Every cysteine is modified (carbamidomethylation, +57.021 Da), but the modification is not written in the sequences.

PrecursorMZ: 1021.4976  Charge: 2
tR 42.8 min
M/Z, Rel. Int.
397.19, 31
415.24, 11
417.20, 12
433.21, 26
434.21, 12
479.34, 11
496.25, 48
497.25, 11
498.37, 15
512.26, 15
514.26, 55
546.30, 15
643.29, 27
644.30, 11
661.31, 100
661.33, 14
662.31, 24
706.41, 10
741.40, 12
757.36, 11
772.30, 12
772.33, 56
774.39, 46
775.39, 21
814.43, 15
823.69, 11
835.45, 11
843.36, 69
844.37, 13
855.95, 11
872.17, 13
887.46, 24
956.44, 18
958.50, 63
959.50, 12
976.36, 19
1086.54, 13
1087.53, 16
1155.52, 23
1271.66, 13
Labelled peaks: 433.21 is y3 +HNY, 546.30 is y4 +L, 661.31 is y5 +D, 774.39 is y6 +I, 887.46 is y7 +L, 958.50 is y8 +A, 1086.54 is y9 +Q, 814.43 is y14++, 415.24 is b4, 514.26 is b5 +V, 643.29 is b6 +E, 772.33 is b7 +E, 843.36 is b8 +A, 956.44 is b9 +I, 1155.52 is b11 +QA, 757.36 is y6-NH3, 397.19 is b4-H2O, 496.25 is b5-H2O, 775.39 is y6 iso1, 844.37 is b8 iso1, 959.50 is y8 iso1
Rank 1: (-17.03)-QMATVEEAIQALIDLHNY [very strong, 99%]
Mods: cyclisation to pyroglutamate on the N-terminus
Formula: C90H140N22O30S
Precursor mass error: -1.0 ppm
Matched intensity: 73%
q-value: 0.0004
Protein's organism: Homo sapiens

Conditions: Organism: Homo sapiens. Experimental condition: material: neural retina; clinical group: healthy (no visual impairment). Digestion protease: chymotrypsin. For these measurements the instrument was timsTOF Pro 2. The fragment scans are low resolution (about ±0.5 m/z).